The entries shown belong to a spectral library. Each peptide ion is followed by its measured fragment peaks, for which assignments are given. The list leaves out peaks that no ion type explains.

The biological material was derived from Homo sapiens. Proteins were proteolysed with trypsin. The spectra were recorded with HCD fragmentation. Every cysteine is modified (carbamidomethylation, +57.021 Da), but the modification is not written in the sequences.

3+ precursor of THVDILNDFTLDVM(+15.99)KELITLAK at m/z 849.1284
102.056(10%)(imm(E)) 110.072(38%)(imm(H)) 120.081(89%)(imm(F)) 129.102(75%)(y(1)-H2O) 130.086(21%)(y(1)-NH3) 147.113(27%)(y(1))
157.133(6%)(int LA-CO) 185.129(6%)(int LA) 187.144(25%)(int TL-CO) 197.129(14%)(int TL-H2O) 199.180(26%)(int IL-CO) 200.139(14%)(y(2)-H2O)
201.123(26%)(y(2)-NH3) 202.083(6%)(int ND-CO) 211.119(9%)(a(2)) 215.139(25%)(int TL) 218.150(20%)(y(2)) 221.104(8%)(b(2)-H2O)
227.175(13%)(int IL) 228.134(10%)(int LN) 229.118(15%)(int DI) 230.077(8%)(int ND) 231.114(4%)(int FT-H2O) 239.114(100%)(b(2))
240.135(5%)(int KE-H2O) 243.133(10%)(int EL) 249.124(7%)(int FT) 258.145(5%)(int KE) 320.171(5%)(b(3)-H2O) 328.186(9%)(int VDI)
331.235(7%)(y(3)) 338.182(31%)(b(3)) 343.162(10%)(int LND) 375.204(5%)(int VM(+15.99)K) 377.147(5%)(int NDF) 432.282(18%)(y(4))
453.207(23%)(b(4)) 538.296(9%)(a(5)) 545.364(5%)(y(5)) 548.284(6%)(b(5)-H2O) 566.294(20%)(b(5)) 679.376(12%)(b(6))
787.491(9%)(y(7)) 908.446(12%)(b(8)) 915.581(7%)(y(8)) 1055.516(8%)(b(9)) 1138.558(5%)(b(10)-H2O) 1139.541(5%)(b(10)-NH3)
Conf.: 0.99

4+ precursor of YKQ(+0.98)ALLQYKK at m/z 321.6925
129.104(78%)(y(1)-H2O) 130.088(18%)(y(1)-NH3) 136.077(100%)(imm(Y)) 147.114(24%)(y(1)) 257.200(9%)(y(2)-H2O) 275.139(3%)(b(2)-NH3)
275.210(14%)(y(2)) 292.168(23%)(b(2)) 329.186(4%)(int KQ(+0.98)A) 340.214(35%)(y(5)(2+)) 374.232(5%)(y(9)(3+)) 396.756(9%)(y(6)(2+))
403.196(2%)(b(3)-H2O) 404.183(3%)(b(3)-NH3) 420.266(9%)(y(3)-H2O) 421.212(52%)(b(3)) 432.271(3%)(y(7)(2+)) 438.277(38%)(y(3))
442.271(9%)(int KQ(+0.98)AL) 475.225(4%)(b(4)-NH3) 492.249(10%)(b(4)) 548.325(22%)(y(4)-H2O) 549.309(38%)(y(4)-NH3) 566.337(38%)(y(4))
679.422(13%)(y(5))
Conf.: 0.99

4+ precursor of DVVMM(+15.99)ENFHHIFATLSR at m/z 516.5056
110.072(10%)(imm(H)) 120.081(4%)(imm(F)) 175.120(3%)(y(1)) 187.109(100%)(a(2)) 187.145(22%)(int TL-CO) 188.151(2%)(int TL-CO 13C)
197.130(12%)(int TL-H2O) 203.122(20%)(int VM-CO) 215.104(23%)(b(2)) 215.140(16%)(int TL) 231.117(4%)(int VM) 375.234(3%)(y(3))
472.772(10%)(y(8)(2+)) 476.286(12%)(y(4)) 541.303(4%)(y(9)(2+)) 547.323(13%)(y(5)) 583.947(14%)(y(14)(3+)) 671.864(3%)(y(11)(2+))
694.390(32%)(y(6)) 727.367(4%)(y(12)-H2O(2+)) 727.872(6%)(y(12)-NH3(2+)) 736.375(10%)(y(12)(2+)) 777.895(15%)(y(13)-CH4SO(2+)) 807.472(23%)(y(7))
809.898(29%)(y(13)(2+)) 875.414(6%)(y(14)(2+)) 944.546(19%)(y(8)) 1081.599(3%)(y(9))
Conf.: 0.95
Runners-up: DVVM(+15.99)MENFHHIFATLSR (0.05)

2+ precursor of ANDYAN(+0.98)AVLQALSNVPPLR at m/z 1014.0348
136.076(3%)(imm(Y)) 169.061(1%)(b(2)-NH3) 175.120(6%)(y(1)) 186.088(2%)(b(2)) 235.107(1%)(int YA) 251.103(2%)(int DY-CO)
279.099(2%)(int DY) 284.088(1%)(b(3)-NH3) 301.115(10%)(b(3)) 350.136(2%)(int DYA) 385.257(6%)(y(3)) 393.141(2%)(int NDY)
436.184(4%)(a(4)) 447.153(4%)(b(4)-NH3) 464.179(4%)(b(4)) 464.298(3%)(y(4)-H2O) 465.284(3%)(y(4)-NH3) 482.310(100%)(y(4))
507.222(2%)(a(5)) 518.186(2%)(b(5)-NH3) 535.216(5%)(b(5)) 581.379(7%)(y(5)) 632.232(2%)(b(6)-H2O) 633.222(1%)(b(6)-NH3)
650.242(1%)(b(6)) 695.422(5%)(y(6)) 703.267(2%)(b(7)-H2O) 704.255(3%)(b(7)-NH3) 721.280(3%)(b(7)) 782.454(19%)(y(7))
802.341(2%)(b(8)-H2O) 803.325(3%)(b(8)-NH3) 820.352(4%)(b(8)) 895.540(9%)(y(8)) 916.409(1%)(b(9)-NH3) 933.431(2%)(b(9))
966.575(14%)(y(9)) 1061.490(1%)(b(10)) 1077.615(1%)(y(10)-NH3) 1094.635(12%)(y(10)) 1132.525(1%)(b(11)) 1207.719(23%)(y(11))
1306.788(13%)(y(12)) 1377.830(3%)(y(13)) 1492.853(9%)(y(14)) 1527.738(1%)(b(15)-H2O) 1528.737(2%)(b(15)-NH3) 1545.755(4%)(b(15))
1563.892(3%)(y(15))
Conf.: 0.99

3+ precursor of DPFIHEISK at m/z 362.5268
110.072(52%)(imm(H)) 120.081(58%)(imm(F)) 129.103(69%)(y(1)-H2O) 130.087(36%)(y(1)-NH3) 147.113(44%)(y(1)) 185.092(74%)(a(2))
195.077(9%)(b(2)-H2O) 213.088(16%)(b(2)) 216.134(18%)(y(2)-H2O) 217.116(3%)(y(2)-NH3) 217.134(34%)(int PF-CO) 223.156(3%)(int IH-CO)
233.165(63%)(int FI-CO) 234.145(85%)(y(2)) 239.113(3%)(int HE-CO) 245.128(21%)(int PF) 249.098(7%)(int HE-H2O) 251.151(22%)(int IH)
261.160(10%)(int FI) 267.108(33%)(int HE) 307.169(90%)(y(5)(2+)) 324.184(94%)(y(8)(3+)) 347.230(33%)(y(3)) 354.705(8%)(y(6)-H2O(2+))
360.155(7%)(b(3)) 380.193(33%)(int IHE) 398.219(14%)(int FIH) 428.241(5%)(y(7)-H2O(2+)) 437.246(50%)(y(7)(2+)) 458.261(22%)(y(4)-H2O)
467.224(10%)(int HEIS) 476.273(68%)(y(4)) 485.772(16%)(y(8)(2+)) 493.276(3%)(int IHEI) 495.275(9%)(int PFIH) 527.261(20%)(int FIHE)
613.331(100%)(y(5)) 624.314(11%)(int PFIHE) 726.413(20%)(y(6)) 873.487(8%)(y(7))
Conf.: 0.99

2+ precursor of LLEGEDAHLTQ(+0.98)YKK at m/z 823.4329
110.072(4%)(imm(H)) 129.103(6%)(y(1)-H2O) 130.087(6%)(y(1)-NH3) 136.076(6%)(imm(Y)) 147.114(23%)(y(1)) 187.073(4%)(int EG)
199.182(100%)(a(2)) 215.140(5%)(int LT) 227.177(77%)(b(2)) 243.135(5%)(int LE) 300.156(6%)(int LEG) 316.116(5%)(int EGE)
356.219(7%)(b(3)) 421.210(5%)(int Q(+0.98)YK) 429.198(4%)(int LEGE) 567.317(18%)(y(4)) 645.826(39%)(y(11)(2+)) 668.366(34%)(y(5))
701.336(29%)(y(12)-H2O(2+)) 710.342(81%)(y(12)(2+)) 766.889(43%)(y(13)(2+)) 781.451(23%)(y(6)) 814.422(20%)(prec-H2O(2+)) 814.921(26%)(prec-NH3(2+))
865.416(15%)(b(8)) 918.511(31%)(y(7)) 978.508(6%)(b(9)) 989.543(29%)(y(8)) 1079.546(8%)(b(10)) 1104.571(29%)(y(9))
1290.634(43%)(y(11)) 1401.674(18%)(y(12)-H2O) 1419.690(43%)(y(12))
Conf.: 0.98